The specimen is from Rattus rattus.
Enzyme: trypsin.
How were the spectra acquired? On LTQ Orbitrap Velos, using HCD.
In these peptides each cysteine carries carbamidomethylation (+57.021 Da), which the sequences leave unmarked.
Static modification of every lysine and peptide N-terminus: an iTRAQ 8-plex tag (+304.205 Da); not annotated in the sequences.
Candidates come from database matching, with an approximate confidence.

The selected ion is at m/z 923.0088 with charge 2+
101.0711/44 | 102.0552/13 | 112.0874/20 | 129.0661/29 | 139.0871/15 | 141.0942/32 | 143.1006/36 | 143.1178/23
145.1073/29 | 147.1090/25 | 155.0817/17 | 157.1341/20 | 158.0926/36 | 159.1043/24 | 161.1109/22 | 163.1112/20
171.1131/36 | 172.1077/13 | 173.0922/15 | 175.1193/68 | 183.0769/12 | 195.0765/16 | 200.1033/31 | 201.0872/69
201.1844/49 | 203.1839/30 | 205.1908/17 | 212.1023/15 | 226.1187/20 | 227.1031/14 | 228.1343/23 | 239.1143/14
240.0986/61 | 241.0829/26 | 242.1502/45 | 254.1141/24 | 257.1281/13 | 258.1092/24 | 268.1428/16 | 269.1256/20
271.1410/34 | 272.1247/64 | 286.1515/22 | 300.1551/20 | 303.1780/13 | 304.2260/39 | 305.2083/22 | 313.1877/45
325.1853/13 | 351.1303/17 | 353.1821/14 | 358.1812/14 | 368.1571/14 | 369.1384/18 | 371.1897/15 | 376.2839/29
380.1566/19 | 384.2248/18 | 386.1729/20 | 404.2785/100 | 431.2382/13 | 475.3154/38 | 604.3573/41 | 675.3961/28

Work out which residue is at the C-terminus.
It is arginine (R).

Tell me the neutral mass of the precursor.
With 1.00728 as the proton mass, (m/z − 1.00728) × 2 = 1844.003 Da.

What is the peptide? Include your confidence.
VAEAIQAAVQEQQR
Probability correct: 99%
Other possibilities: none found

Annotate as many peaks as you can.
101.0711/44 immonium Q | 102.0552/13 immonium E | 112.0874/20 immonium R-NH3 | 129.0661/29 unassigned | 139.0871/15 unassigned | 141.0942/32 unassigned | 143.1006/36 unassigned | 143.1178/23 unassigned
145.1073/29 unassigned | 147.1090/25 unassigned | 155.0817/17 unassigned | 157.1341/20 unassigned | 158.0926/36 y1-NH3 | 159.1043/24 unassigned | 161.1109/22 unassigned | 163.1112/20 unassigned
171.1131/36 unassigned | 172.1077/13 unassigned | 173.0922/15 unassigned | 175.1193/68 y1 | 183.0769/12 unassigned | 195.0765/16 unassigned | 200.1033/31 unassigned | 201.0872/69 unassigned
201.1844/49 unassigned | 203.1839/30 unassigned | 205.1908/17 unassigned | 212.1023/15 unassigned | 226.1187/20 unassigned | 227.1031/14 unassigned | 228.1343/23 unassigned | 239.1143/14 unassigned
240.0986/61 unassigned | 241.0829/26 unassigned | 242.1502/45 internal AAV | 254.1141/24 internal AEA-H2O | 257.1281/13 unassigned | 258.1092/24 unassigned | 268.1428/16 unassigned | 269.1256/20 unassigned
271.1410/34 internal QAA | 272.1247/64 internal AEA | 286.1515/22 y2-NH3 | 300.1551/20 unassigned | 303.1780/13 y2 | 304.2260/39 unassigned | 305.2083/22 cleaved tag | 313.1877/45 internal AIQ
325.1853/13 unassigned | 351.1303/17 unassigned | 353.1821/14 unassigned | 358.1812/14 unassigned | 368.1571/14 unassigned | 369.1384/18 unassigned | 371.1897/15 unassigned | 376.2839/29 a1
380.1566/19 unassigned | 384.2248/18 internal AIQA | 386.1729/20 unassigned | 404.2785/100 b1 | 431.2382/13 y3 | 475.3154/38 b2 | 604.3573/41 b3 | 675.3961/28 b4